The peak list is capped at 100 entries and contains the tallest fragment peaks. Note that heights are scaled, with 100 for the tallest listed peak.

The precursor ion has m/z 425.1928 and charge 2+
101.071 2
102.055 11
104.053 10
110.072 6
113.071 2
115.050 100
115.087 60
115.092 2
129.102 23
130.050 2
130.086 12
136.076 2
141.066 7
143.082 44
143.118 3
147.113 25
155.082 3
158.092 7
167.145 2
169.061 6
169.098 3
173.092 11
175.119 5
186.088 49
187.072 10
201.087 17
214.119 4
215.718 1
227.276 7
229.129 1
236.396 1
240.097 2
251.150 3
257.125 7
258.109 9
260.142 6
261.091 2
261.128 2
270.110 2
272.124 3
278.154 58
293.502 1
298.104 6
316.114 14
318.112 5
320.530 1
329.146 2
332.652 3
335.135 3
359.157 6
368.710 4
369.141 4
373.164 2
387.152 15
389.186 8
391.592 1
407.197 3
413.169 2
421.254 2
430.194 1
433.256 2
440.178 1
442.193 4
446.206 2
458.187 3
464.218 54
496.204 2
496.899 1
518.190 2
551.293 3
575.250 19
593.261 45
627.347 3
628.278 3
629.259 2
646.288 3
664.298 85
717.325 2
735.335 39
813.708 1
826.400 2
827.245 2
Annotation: 147.11 is y1, 278.15 is y2, 407.20 is y3, 464.22 is y4, 593.26 is y5, 664.30 is y6, 332.65 is y6^2, 735.34 is y7, 115.05 is b1, 186.09 is b2, 257.13 is b3, 129.10 is y1-H2O, 130.09 is y1-NH3, 260.14 is y2-H2O, 261.13 is y2-NH3, 389.19 is y3-H2O, 446.21 is y4-H2O, 575.25 is y5-H2O, 646.29 is y6-H2O, 717.33 is y7-H2O, 158.09 is a2, 229.13 is a3, 115.09 is int(AA-CO), 143.08 is int(AA), 169.06 is int(EG-H2O), 173.09 is int(AE-CO), 187.07 is int(EG), 201.09 is int(AE), 240.10 is int(AEG-H2O), 258.11 is int(AEG), 261.09 is int(EM), 272.12 is int(AAE), 298.10 is int(EGE-H2O), 316.11 is int(EGE), 318.11 is int(GEM), 329.15 is int(AAEG), 387.15 is int(AEGE), 102.06 is immonium E, 104.05 is immonium M
Call: (+43.01)-AAAEGEMK (good, 85%)
Formula: C33H56N10O14S; Theoretical neutral mass: 848.3698 Da; Precursor mass error: +1.4 ppm; Bonds covered: 7 of 7; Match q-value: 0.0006; Neutral mass: 848.371 Da; Order not fixed by the main ion series: none

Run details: Peptides were generated by digestion with trypsin. Fragmentation | HCD.